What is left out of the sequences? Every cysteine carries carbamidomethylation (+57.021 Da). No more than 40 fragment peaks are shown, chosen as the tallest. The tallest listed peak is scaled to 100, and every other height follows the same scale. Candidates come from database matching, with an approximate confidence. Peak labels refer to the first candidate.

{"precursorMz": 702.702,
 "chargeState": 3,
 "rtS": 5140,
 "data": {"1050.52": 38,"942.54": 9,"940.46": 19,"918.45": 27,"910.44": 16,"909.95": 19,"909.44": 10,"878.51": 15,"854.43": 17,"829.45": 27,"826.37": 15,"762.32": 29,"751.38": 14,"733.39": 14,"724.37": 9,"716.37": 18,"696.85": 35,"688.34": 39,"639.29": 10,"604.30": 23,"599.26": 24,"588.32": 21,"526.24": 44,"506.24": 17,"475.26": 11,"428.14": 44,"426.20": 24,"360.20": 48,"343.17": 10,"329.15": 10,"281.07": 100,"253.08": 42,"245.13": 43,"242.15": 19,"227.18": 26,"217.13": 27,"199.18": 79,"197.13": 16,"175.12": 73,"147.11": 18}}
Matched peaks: nothing assigned
Shortlist: no confident match
Neutral mass: 2105.084 Da

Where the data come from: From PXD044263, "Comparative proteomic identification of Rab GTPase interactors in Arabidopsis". The specimen is from Arabidopsis thaliana. The sample was digested using trypsin. Analysis was carried out on Q Exactive.